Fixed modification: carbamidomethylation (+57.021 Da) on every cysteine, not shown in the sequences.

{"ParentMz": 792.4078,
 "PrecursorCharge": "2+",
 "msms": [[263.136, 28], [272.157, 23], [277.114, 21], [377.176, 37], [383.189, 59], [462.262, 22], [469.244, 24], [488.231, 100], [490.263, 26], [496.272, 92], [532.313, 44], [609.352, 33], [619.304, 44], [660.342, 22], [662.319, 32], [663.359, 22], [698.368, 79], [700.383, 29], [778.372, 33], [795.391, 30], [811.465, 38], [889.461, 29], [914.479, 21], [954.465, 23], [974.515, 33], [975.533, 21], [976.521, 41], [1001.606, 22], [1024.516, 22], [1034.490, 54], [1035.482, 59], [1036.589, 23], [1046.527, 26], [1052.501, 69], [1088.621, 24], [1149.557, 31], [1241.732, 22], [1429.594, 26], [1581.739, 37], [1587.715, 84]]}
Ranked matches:
* YVNLEGFTQPVAVF (prob. 0.90)
PTMs: none; Formula: C76H110N16O21; Theoretical neutral mass: 1582.8031 Da; Precursor error: -1.3 ppm; Explained intensity: 26%; Bond coverage: 6 of 13; Protein's organism: Mus musculus; Neutral mass: 1582.801 Da; Specificity: one end was not made by the enzyme
Assignments: 1052.50 -> b9, 1035.48 -> b9-NH3, 1034.49 -> b9-H2O, 619.30 -> b5, 532.31 -> y5, 377.18 -> b3, 1149.56 -> b10, 263.14 -> b2, 490.26 -> b4

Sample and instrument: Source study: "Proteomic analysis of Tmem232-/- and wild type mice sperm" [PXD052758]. Species of origin: Mus musculus. Sample details: material: sperm from caudal epididymis; time: 8 weeks old; multiplexed genotypes: Tmem232 knockout and wild type. Enzyme used for proteolysis: trypsin. Instrument = timsTOF Pro. Processing: isotope clusters collapsed and converted to charge 1; other peaks left as measured.